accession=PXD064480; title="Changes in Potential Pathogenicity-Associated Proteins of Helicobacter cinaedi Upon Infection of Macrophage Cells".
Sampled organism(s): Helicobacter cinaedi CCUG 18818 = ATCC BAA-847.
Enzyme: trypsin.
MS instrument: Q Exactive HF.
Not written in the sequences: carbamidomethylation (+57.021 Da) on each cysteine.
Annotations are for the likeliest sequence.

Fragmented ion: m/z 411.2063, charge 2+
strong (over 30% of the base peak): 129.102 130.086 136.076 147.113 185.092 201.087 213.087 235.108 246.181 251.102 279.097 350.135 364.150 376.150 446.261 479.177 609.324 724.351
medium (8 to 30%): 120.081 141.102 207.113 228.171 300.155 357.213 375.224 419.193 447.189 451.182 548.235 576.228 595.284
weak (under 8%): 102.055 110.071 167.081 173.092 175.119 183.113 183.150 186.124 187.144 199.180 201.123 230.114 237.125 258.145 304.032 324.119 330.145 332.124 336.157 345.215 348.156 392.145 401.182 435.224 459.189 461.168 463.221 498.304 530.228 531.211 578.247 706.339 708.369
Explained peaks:
  246.18 y2
  724.35 y6
  213.09 b2
  147.11 y1
  129.10 y1-H2O
  185.09 a2
  130.09 y1-NH3
  609.32 y5
  350.14 internal DYA
  479.18 internal DYAE
  279.10 internal DY
  364.15 internal YAE
  376.15 b3
  201.09 internal AE
  235.11 internal YA
  446.26 y4
  136.08 imm(Y)
  251.10 internal DY-CO
  357.21 y3-H2O
  447.19 b4
  576.23 b5
  375.22 y3
  207.11 internal YA-CO
  228.17 y2-H2O
  419.19 a4
  548.24 a5
  300.16 internal AEV
  463.22 internal YAEV
  348.16 a3
  102.06 imm(E)
  173.09 internal AE-CO
  706.34 y6-H2O
Top candidate: PDYAEVK 99%
Elemental formula: C37H56N8O13
Precursor error: +1.7 ppm
Matched intensity: 87%
Backbone bonds with an ion: 6 of 6
Protein match: 7-alpha-hydroxysteroid dehydrogenase (HCBAA847_1213, A0AAI8MJ46)
Location: 212-218
Species: Helicobacter cinaedi
Neutral mass: 820.398 Da